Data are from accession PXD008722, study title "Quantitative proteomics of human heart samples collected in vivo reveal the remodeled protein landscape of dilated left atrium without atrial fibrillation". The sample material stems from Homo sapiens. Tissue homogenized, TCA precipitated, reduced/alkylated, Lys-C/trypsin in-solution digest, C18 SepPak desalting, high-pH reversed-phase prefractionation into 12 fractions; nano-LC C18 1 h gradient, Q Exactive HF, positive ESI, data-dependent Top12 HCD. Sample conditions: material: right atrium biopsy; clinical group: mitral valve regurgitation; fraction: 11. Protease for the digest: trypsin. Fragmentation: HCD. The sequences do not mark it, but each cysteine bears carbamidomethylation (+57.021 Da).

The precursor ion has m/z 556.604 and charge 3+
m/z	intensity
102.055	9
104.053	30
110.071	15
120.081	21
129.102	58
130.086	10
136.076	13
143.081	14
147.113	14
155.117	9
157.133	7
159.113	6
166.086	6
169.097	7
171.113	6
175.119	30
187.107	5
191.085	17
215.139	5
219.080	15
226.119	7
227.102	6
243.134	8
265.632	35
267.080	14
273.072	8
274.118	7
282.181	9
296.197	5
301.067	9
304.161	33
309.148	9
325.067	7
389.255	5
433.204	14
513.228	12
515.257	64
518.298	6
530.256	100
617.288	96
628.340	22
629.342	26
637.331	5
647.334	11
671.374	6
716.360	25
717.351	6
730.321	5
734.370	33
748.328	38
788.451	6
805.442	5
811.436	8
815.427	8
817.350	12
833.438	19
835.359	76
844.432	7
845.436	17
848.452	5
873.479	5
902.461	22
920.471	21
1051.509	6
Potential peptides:
- KFLEESVSMSPEER (high, 99%)
PTMs: none
Elemental formula: C71H114N18O26S
Calculated monoisotopic mass: 1666.7872 Da
Bonds covered: 11 of 13
From protein: Ubiquitin carboxyl-terminal hydrolase isozyme L3 (UCHL3, P15374)
Residues: 121-134
Organism: Homo sapiens
Precursor neutral mass: 1666.790 Da
Marked peaks: 175.12 = y1, 304.16 = y2, 433.20 = y3, 530.26 = y4, 265.63 = y4++, 617.29 = y5, 309.15 = y5++, 748.33 = y6, 835.36 = y7, 389.26 = b3, 518.30 = b4, 647.33 = b5, 734.37 = b6, 833.44 = b7, 920.47 = b8, 1051.51 = b9, 513.23 = y4-NH3, 730.32 = y6-H2O, 817.35 = y7-H2O, 716.36 = b6-H2O, 717.35 = b6-NH3, 815.43 = b7-H2O, 902.46 = b8-H2O, 805.44 = a7, 159.11 = SV-CO internal, 169.10 = SV-H2O internal, 187.11 = SV internal, 191.09 = SM-CO internal, 215.14 = LE-CO internal, 219.08 = SM internal, 227.10 = PE internal, 243.13 = LE internal, 102.06 = imm. E, 104.05 = imm. M, 120.08 = imm. F